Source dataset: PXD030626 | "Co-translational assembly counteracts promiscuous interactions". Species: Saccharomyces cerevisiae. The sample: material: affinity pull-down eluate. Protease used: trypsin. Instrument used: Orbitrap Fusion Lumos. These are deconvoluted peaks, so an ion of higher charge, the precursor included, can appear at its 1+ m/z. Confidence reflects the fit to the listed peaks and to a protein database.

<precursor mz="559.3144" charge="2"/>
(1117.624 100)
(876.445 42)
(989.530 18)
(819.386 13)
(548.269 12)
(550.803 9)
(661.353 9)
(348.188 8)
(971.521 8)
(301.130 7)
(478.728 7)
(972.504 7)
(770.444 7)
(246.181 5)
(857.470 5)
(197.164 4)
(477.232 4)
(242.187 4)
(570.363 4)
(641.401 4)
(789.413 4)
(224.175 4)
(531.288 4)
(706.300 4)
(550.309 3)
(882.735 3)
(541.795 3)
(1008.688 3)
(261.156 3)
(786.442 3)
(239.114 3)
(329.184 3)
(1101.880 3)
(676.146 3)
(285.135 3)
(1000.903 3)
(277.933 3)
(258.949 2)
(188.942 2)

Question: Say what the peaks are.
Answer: b2-H2O at 224.175, b2 at 242.187, y2 at 261.156, int LSQ at 329.184, y3 at 348.188, y4 at 477.232, y5 at 548.269, parent-H2O^2+ at 550.309, parent-NH3^2+ at 550.803, b5 at 570.363, b6 at 641.401, y6 at 661.353, b7 at 770.444, y7 at 789.413, b8 at 857.470, y8 at 876.445, b9 at 971.521, y9-NH3 at 972.504, y9 at 989.530, parent at 1117.624

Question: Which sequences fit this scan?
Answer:
  KLSQIAESNK: 99%

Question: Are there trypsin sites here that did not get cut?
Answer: Missed after K1; count 1.

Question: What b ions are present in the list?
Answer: b2, b5, b6, b7, b8 and b9.

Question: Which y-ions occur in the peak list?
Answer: y2, y3, y4, y5, y6, y7, y8 and y9.

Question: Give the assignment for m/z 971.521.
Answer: That's b9 at m/z 971.521, in other words the first 9 residues (KLSQIAESN), charge 1+.